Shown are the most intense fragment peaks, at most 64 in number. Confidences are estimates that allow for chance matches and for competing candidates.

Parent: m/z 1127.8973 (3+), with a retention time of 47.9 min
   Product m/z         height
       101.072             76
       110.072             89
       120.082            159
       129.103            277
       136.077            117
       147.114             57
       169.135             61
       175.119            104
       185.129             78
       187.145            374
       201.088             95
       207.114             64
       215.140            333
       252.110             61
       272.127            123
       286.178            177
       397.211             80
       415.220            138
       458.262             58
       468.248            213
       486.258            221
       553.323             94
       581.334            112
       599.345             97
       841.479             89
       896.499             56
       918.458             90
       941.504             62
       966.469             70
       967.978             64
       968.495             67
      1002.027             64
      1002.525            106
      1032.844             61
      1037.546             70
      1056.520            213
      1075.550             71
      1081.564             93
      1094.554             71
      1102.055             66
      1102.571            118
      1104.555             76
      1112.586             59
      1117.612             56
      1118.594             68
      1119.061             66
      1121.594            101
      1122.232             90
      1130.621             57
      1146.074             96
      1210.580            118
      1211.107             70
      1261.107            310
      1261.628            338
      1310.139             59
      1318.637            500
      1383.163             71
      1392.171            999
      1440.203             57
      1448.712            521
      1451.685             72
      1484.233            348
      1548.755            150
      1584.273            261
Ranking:
- TLAEALFDTEENIVRLDMSEYMEKHAVAR (99%)
Chemical formula: C146H233N39O49S2 | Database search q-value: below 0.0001 | Taxon: Nitratidesulfovibrio vulgaris | Precursor neutral mass: 3380.670 Da | Order not fixed by the main ion series: T1-L2, N12-I13, R15-D17, M18-E20, M22-K24, H25-A28
Annotated peaks:
  110.072 H immonium
  120.082 F immonium
  136.077 Y immonium
  175.119 y1
  185.129 internal LA
  187.145 a2
  201.088 internal AE
  215.140 b2
  272.127 internal AEA
  286.178 b3
  397.211 b4-H2O
  415.220 b4
  458.262 a5
  468.248 b5-H2O
  486.258 b5
  553.323 y5
  581.334 b6-H2O
  599.345 b6
  918.458 y15 2+
  941.504 y8
  967.978 y16 2+
  1056.520 y27 3+
  1081.564 y18 2+
  1104.555 y9
  1122.232 precursor-NH3 3+
  1146.074 y19 2+
  1210.580 y20 2+
  1261.107 y21 2+
  1318.637 y22 2+
  1383.163 y23-H2O 2+
  1392.171 y23 2+
  1440.203 y24-NH3 2+
  1448.712 y24 2+
  1451.685 y12
  1484.233 y25 2+
  1548.755 y26 2+
  1584.273 y27 2+

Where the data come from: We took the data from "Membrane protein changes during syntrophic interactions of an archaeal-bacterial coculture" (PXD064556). Species listed for the study: Nitratidesulfovibrio vulgaris str. Hildenborough and Methanococcus maripaludis S2. Recorded for this sample: material: whole cells; medium: CCMA medium, anaerobic, 37 °C; time: stationary phase. Protease for the digest: trypsin. These are HCD spectra acquired on Orbitrap Exploris 480.